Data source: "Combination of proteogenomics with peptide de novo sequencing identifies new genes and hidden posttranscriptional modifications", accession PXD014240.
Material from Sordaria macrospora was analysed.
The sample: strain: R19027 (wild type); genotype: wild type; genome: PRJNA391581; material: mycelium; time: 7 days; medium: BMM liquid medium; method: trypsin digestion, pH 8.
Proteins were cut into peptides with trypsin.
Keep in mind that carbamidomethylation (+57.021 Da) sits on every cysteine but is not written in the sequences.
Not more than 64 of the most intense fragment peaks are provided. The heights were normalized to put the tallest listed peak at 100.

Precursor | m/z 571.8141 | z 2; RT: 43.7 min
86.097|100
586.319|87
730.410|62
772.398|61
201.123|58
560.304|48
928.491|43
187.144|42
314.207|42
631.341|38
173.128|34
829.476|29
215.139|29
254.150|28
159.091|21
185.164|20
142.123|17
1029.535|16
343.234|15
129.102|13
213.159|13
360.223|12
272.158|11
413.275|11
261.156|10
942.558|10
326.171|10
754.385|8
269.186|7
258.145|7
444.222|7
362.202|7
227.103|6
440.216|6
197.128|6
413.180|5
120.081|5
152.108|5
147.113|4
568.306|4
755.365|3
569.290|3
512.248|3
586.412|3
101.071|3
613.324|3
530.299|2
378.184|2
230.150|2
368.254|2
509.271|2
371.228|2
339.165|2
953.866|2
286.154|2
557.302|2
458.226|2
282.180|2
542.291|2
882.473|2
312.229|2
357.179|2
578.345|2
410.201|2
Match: ITGVWPEVNK
Posterior probability: 0.99
Chemical formula: C53H83N13O15 | Calculated monoisotopic mass: 1141.6132 Da | Precursor error: +0.4 ppm | Share of listed intensity explained: 57% | Species: Sordaria macrospora
Explained peaks: 86.10 -> Imm-L/I, 129.10 -> y1-H2O, 147.11 -> y1, 159.09 -> Imm-W, 187.14 -> a2, 197.13 -> b2-H2O, 215.14 -> b2, 227.10 -> int(PE), 254.15 -> b3-H2O, 258.15 -> int(TGV), 261.16 -> y2, 272.16 -> b3, 286.15 -> int(VW), 326.17 -> int(PEV), 343.23 -> a4, 360.22 -> y3, 371.23 -> b4, 378.18 -> y6-NH3^2, 413.18 -> int(WPE), 440.22 -> int(PEVN), 444.22 -> int(TGVW), 512.25 -> int(VWPE), 557.30 -> b5, 568.31 -> y5-H2O, 569.29 -> y5-NH3, 586.32 -> y5, 754.39 -> y6-H2O, 755.37 -> y6-NH3, 772.40 -> y6, 882.47 -> b8, 928.49 -> y8, 1029.54 -> y9
Another precursor seems to contribute: SLLVVAPTSAGK (2+), giving 201.12 -> b2, 314.21 -> b3, 362.20 -> y4, 413.28 -> b4, 560.30 -> y6, 631.34 -> y7, 730.41 -> y8, 829.48 -> y9, 942.56 -> y10